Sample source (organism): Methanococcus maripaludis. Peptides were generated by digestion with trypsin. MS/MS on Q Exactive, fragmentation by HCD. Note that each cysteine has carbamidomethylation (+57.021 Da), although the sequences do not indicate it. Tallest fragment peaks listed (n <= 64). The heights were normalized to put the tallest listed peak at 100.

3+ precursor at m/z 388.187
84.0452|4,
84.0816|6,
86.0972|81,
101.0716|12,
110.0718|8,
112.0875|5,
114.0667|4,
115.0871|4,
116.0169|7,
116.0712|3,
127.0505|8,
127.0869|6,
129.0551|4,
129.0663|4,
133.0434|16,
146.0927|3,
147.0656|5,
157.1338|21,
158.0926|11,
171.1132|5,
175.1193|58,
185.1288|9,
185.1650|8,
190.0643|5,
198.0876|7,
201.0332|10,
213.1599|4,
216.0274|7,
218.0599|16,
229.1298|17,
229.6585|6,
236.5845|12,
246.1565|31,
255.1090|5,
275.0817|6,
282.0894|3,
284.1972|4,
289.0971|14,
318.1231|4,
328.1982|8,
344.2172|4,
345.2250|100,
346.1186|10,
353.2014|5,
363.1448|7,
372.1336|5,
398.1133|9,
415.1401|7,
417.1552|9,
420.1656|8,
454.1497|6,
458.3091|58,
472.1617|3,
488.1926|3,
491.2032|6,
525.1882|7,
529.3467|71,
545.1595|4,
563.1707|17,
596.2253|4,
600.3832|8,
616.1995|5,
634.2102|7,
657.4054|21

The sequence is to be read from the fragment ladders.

The precursor at m/z 388.187 with charge 3+ has a neutral mass of 1161.539 Da.

Here is the y series, read from the C-terminus and starting from water plus a proton (19.018):
y1 175.1193: +156.1015 = R
y2 246.1565: +71.0372 = A
y3 345.2250: +99.0685 = V
y4 458.3091: +113.0841 = L/I
y5 529.3467: +71.0376 = A
y6 600.3832: +71.0365 = A
y7 657.4054: +57.0222 = G
Beyond the last y ion, up to the whole peptide (MH+): 505.14 = an unresolved gap

b series, read from the N-terminus, starting from a proton (1.007):
b2 218.0599: +217.0526 = a gap consistent with C(+57.02) + G
b3 289.0971: +71.0372 = A
b4 346.1186: +57.0215 = G
b6 563.1707: +217.0521 = a gap consistent with C(+57.02) + G
b7 634.2102: +71.0395 = A

From b 346.1186, y 657.4054 and the neutral mass: 160.03 = C(+57.02)

Partial sequence: <gap 217.0526>AGCGAALVAR. L stands for leucine or isoleucine, which have the same mass.

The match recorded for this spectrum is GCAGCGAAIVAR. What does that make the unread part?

Gap 217.0526 -> GC[Carbamidomethyl] (217.052)
The whole peptide comes to 1161.538 Da, against 1161.539 measured.

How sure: confident, 99%
Identified fragments:
- y1, 175.12
- y2, 246.16
- y3, 345.23
- y4, 458.31
- y4^2+, 229.66
- y5, 529.35
- y6, 600.38
- y7, 657.41
- b2, 218.06
- b3, 289.10
- b4, 346.12
- b6, 563.17
- b7, 634.21
- y1-NH3, 158.09
- y2-NH3, 229.13
- y3-NH3, 328.20
- b6-H2O, 545.16
- b7-H2O, 616.20
- a2, 190.06
- a4, 318.12
- AG-CO internal, 101.07
- AG internal, 129.07
- AI-CO internal, 157.13
- VA internal, 171.11
- AI internal, 185.13
- IV-CO internal, 185.17
- IV internal, 213.16
- GCG internal, 275.08
- AIV internal, 284.20
- L/I immonium, 86.10
- R-NH3 immonium, 112.09
- C(cam) immonium, 133.04